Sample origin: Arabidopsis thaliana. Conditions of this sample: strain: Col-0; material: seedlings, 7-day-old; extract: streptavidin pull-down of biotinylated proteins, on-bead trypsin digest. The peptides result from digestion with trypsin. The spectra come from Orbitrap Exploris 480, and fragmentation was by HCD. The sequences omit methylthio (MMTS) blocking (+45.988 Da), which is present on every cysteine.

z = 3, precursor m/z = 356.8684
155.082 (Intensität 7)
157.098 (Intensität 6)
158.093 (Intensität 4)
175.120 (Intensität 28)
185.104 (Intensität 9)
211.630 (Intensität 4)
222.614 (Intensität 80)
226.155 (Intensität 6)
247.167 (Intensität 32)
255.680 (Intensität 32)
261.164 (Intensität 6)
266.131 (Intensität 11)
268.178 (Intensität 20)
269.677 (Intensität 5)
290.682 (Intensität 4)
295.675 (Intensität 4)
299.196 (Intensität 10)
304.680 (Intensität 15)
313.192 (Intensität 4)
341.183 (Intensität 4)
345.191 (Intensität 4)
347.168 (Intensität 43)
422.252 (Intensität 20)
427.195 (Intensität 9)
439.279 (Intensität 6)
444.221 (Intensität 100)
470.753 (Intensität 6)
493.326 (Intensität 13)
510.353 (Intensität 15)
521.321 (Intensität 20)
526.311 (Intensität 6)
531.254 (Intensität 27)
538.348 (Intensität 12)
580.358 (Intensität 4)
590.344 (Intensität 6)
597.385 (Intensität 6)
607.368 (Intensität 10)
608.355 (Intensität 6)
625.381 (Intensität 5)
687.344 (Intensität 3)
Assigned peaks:
* 175.120 = y1
* 347.168 = y3
* 444.221 = y4
* 222.614 = y4++
* 531.254 = y5
* 266.131 = y5++
* 687.344 = y7
* 470.753 = y9++
* 439.279 = b4
* 538.348 = b5
* 269.677 = b5++
* 625.381 = b6
* 313.192 = b6++
* 158.093 = y1-NH3
* 427.195 = y4-NH3
* 268.178 = b2-NH3
* 422.252 = b4-NH3
* 211.630 = b4-NH3++
* 521.321 = b5-NH3
* 261.164 = b5-NH3++
* 607.368 = b6-H2O
* 608.355 = b6-NH3
* 304.680 = b6-NH3++
* 510.353 = a5
* 597.385 = a6
* 155.082 = internal PG
* 157.098 = internal GV
* 341.183 = internal PGVS
Best candidate: KRPGVSPGDR, probability 0.99
Monoisotopic mass: 1067.5836 Da
Explained intensity: 79%